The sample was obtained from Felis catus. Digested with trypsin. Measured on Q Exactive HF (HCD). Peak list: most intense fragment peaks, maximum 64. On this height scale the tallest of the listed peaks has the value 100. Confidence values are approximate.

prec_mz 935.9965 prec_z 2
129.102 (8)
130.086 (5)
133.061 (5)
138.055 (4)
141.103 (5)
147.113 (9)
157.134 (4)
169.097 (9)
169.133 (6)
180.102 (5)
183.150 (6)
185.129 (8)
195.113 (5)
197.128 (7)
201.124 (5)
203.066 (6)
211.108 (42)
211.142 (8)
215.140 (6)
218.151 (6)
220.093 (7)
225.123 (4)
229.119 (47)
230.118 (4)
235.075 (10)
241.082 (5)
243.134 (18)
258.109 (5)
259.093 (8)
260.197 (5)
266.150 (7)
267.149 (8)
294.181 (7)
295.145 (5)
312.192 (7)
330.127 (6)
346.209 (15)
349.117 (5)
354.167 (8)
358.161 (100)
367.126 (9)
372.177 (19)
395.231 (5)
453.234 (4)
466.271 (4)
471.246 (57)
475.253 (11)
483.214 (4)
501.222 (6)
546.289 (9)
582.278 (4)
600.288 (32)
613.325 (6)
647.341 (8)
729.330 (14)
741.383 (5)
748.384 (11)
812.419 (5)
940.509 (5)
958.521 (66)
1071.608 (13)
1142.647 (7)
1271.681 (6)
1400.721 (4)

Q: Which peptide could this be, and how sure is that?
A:
#1 (+42.01)-SVELEEALPLTTAEGAAK	99%

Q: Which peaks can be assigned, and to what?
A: 147.11 -> y(1)+ +K | 218.15 -> y(2)+ +A | 346.21 -> y(4)+ +GA | 475.25 -> y(5)+ +E | 546.29 -> y(6)+ +A | 647.34 -> y(7)+ +T | 748.38 -> y(8)+ +T | 958.52 -> y(10)+ +PL | 1071.61 -> y(11)+ +L | 1142.65 -> y(12)+ +A | 1271.68 -> y(13)+ +E | 1400.72 -> y(14)+ +E | 229.12 -> b(2)+ +(+42.01)-SV | 358.16 -> b(3)+ +E | 471.25 -> b(4)+ +L | 600.29 -> b(5)+ +E | 729.33 -> b(6)+ +E | 129.10 -> y(1)-H2O+ | 130.09 -> y(1)-NH3+ | 940.51 -> y(10)-H2O+ | 211.11 -> b(2)-H2O+ | 453.23 -> b(4)-H2O+ | 582.28 -> b(5)-H2O+ | 201.12 -> a(2)+ | 157.13 -> int AL-CO | 183.15 -> int LP-CO | 185.13 -> int AL | 197.13 -> int LT-H2O | 211.14 -> int LP | 215.14 -> int LT | 225.12 -> int EL-H2O | 241.08 -> int EE-H2O | 243.13 -> int EL | 258.11 -> int AEG | 259.09 -> int EE | 294.18 -> int PLT-H2O | 312.19 -> int PLT | 330.13 -> int EEA | 354.17 -> int ELE-H2O | 372.18 -> int ELE | 501.22 -> int ELEE

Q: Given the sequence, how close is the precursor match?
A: The calculated m/z is 935.9858, so the error is +11.4 ppm.

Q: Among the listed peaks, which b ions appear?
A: b2, b3, b4, b5 and b6.

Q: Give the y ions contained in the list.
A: y1, y2, y4, y5, y6, y7, y8, y10, y11, y12, y13 and y14.